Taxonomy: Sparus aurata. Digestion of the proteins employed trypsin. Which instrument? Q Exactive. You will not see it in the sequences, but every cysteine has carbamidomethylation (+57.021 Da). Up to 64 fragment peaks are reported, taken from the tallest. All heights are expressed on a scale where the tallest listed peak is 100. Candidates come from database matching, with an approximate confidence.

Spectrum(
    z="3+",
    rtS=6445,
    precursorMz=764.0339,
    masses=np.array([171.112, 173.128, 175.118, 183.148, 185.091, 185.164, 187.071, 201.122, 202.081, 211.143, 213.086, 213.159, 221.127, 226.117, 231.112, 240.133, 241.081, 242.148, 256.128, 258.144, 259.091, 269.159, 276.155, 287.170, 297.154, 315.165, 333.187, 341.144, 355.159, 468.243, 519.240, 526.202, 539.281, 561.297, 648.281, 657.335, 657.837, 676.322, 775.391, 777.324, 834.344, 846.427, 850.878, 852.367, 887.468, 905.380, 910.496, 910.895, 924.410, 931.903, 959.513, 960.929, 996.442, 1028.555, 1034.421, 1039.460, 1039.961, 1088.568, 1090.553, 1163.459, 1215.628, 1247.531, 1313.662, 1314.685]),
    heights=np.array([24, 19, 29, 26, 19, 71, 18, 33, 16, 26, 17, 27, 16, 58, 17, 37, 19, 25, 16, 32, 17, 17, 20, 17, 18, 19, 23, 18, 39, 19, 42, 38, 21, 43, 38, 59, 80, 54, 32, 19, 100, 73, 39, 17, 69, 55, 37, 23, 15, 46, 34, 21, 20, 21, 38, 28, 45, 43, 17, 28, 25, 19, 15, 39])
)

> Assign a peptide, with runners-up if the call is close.
1) GGSLLELKETVEEAGEEGGEEK - near certain, 99%

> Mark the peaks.
202.081 → b3
258.144 → y2-H2O
276.155 → y2
287.170 → a4
297.154 → b4-H2O
315.165 → b4
519.240 → y5
539.281 → b6-H2O
648.281 → y6
777.324 → y7
834.344 → y8
905.380 → y9
1028.555 → b10
1034.421 → y10
1163.459 → y11
Probable second peptide in the scan: VLPQELAVDLDASR (2+, m/z 763.42): y1 175.118, b2 213.159, y3 333.187, y5 561.297, y6 676.322, y7 775.391, y8 846.427, y9 959.513, y12 1313.662